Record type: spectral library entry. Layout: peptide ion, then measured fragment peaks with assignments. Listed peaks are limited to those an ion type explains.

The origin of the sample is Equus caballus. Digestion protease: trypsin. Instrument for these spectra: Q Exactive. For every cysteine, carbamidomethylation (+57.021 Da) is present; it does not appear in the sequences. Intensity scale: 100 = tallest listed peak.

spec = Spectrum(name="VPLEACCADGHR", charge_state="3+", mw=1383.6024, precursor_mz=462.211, ions=[(102.056, 17, "immonium E"), (110.072, 37, "immonium H"), (133.044, 94, "immonium C(cam)"), (169.134, 20, "a2"), (175.120, 64, "y1"), (185.104, 15, "y3(2+)"), (197.129, 15, "b2"), (312.179, 15, "y2"), (340.188, 25, "internal PLE"), (369.201, 100, "y3"), (411.225, 26, "internal PLEA"), (438.169, 14, "y7(2+)"), (439.256, 9, "b4"), (473.687, 10, "y8(2+)"), (484.228, 57, "y4"), (510.294, 8, "b5"), (529.201, 11, "y9-H2O(2+)"), (555.266, 48, "y5"), (571.257, 9, "internal PLEAC"), (715.297, 36, "y6"), (875.325, 16, "y7"), (946.364, 27, "y8"), (1075.411, 16, "y9")])
Certainty: 99%